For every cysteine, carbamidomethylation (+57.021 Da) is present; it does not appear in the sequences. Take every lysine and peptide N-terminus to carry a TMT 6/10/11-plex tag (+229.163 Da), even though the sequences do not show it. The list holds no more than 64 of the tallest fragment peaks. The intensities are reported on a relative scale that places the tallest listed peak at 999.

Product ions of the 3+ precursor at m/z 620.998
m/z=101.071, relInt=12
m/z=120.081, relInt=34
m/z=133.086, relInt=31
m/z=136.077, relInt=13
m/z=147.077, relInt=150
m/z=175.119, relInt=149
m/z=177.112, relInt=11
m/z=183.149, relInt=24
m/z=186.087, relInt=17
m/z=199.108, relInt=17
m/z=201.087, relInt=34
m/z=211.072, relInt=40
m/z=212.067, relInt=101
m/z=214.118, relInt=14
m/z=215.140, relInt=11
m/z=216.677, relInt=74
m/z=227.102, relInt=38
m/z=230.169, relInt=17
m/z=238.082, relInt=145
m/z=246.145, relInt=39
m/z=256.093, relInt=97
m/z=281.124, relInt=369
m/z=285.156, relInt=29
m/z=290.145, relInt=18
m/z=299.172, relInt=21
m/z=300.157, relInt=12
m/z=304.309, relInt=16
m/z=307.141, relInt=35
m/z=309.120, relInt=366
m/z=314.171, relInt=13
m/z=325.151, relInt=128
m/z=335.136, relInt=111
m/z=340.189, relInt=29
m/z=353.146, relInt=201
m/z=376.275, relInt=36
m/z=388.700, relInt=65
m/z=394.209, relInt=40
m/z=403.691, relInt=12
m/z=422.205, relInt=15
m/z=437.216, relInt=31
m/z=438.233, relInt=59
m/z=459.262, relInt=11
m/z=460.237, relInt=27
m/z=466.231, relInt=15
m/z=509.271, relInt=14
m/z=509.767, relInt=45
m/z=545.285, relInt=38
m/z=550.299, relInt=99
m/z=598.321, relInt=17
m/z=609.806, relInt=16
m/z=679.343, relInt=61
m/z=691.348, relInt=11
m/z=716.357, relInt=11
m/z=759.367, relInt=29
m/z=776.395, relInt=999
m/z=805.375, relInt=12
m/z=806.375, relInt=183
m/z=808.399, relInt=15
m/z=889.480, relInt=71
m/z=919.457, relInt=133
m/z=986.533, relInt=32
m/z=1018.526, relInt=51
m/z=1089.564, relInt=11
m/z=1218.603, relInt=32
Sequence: TESGSDLVAEIANVVQ
Probability correct: 90%
Mods: only the fixed ones; Chemical formula: C76[13C]4H134N19[15N]O30; Monoisotopic mass: 1859.9679 Da; Observed mass: 1859.972 Da; Specificity: one end was not made by the enzyme
What each peak is:
- 101.071: immonium Q
- 147.077: y1
- 230.169: tag ion
- 246.145: y2
- 691.348: b5
- 806.375: b6
- 919.457: b7
- 1018.526: b8
- 1089.564: b9
- 1218.603: b10

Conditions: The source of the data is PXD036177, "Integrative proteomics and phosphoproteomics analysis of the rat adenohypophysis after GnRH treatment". Species: Rattus norvegicus. Sample conditions: material: adenohypophysis; multiplexed conditions: negative control and GnRH (gonadorelin) treated. Proteins were subjected to digestion with trypsin. Spectra were recorded on Q Exactive HF using HCD fragmentation.